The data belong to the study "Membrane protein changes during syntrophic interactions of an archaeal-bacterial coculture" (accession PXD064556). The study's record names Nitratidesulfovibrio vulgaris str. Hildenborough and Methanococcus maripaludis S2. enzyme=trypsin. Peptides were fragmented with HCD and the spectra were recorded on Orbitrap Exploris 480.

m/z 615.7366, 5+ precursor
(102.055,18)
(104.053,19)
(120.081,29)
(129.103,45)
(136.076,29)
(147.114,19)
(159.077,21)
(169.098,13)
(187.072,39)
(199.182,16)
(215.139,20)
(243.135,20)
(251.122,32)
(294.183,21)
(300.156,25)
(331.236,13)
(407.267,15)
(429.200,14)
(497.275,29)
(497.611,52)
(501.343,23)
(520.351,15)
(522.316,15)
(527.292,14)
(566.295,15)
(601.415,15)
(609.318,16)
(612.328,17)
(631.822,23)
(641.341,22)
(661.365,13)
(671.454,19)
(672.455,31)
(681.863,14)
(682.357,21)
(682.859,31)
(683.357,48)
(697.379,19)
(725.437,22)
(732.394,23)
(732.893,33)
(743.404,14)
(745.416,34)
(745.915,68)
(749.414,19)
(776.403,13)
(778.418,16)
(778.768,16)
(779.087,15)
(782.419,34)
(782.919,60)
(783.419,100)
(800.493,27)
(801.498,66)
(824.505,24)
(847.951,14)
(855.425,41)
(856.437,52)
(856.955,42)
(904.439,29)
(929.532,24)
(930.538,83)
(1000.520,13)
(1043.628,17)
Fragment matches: imm(E) at 102.055 | imm(F) at 120.081 | y1-H2O at 129.103 | y1 at 147.114 | y2 at 294.183 | y3 at 407.267 | y4 at 520.351 | b5 at 527.292 | prec-NH3^5 at 612.328 | b6 at 641.341 | y19+++ at 749.414 | b21+++ at 776.403 | y20+++ at 778.418
Peptide call: AGRIENTSELEKELDGLKIDDVEIIFK
Probability correct: 90%
Other candidates: nothing close
Mods: none
Elemental formula: C135H224N34O47
Explained intensity: 15%
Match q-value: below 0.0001
From protein: 2,3-bisphosphoglycerate-independent phosphoglycerate mutase (apgM, Q6LXB3)
Location: 110-136
Observed mass: 3073.647 Da
Order not fixed by the main ion series: A1-E5, E9-D21, V22-E23
Probably co-isolated: DALEEAVGLALK [z=2] - b2 at 187.072 | b3 at 300.156 | y3 at 331.236 | b4 at 429.200 | y5 at 501.343 | y8 at 800.493 | y9 at 929.532